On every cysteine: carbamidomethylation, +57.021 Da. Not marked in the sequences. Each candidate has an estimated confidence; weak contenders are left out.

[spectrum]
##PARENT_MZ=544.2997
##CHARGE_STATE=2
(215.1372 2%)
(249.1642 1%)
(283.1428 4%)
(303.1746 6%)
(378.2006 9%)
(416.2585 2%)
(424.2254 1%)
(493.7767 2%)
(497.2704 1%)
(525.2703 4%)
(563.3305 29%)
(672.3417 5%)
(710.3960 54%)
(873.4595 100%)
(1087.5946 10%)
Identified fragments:
303.1746 → y3 +AGR
416.2585 → y4 +I
563.3305 → y5 +F
710.3960 → y6 +F
873.4595 → y7 +Y
493.7767 → y8(2+) +L
215.1372 → b2 +TL
378.2006 → b3 +Y
525.2703 → b4 +F
672.3417 → b5 +F
497.2704 → a4
1087.5946 → precursor
Interpretation: TLYFFIAGR - 99%
Calculated mass: 1086.5862 Da | Precursor mass error: -1.3 ppm | Bond coverage: 6 of 8 | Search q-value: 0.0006 | Residues whose order the peaks leave open: A7-R9

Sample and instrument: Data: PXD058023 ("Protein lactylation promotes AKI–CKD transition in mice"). The sample comes from Mus musculus. Recorded for this sample: material: kidney. The enzyme used for digestion was trypsin. Run on timsTOF Pro. The peak lists were processed by MaxQuant, which moves fragments of known charge to their 1+ m/z.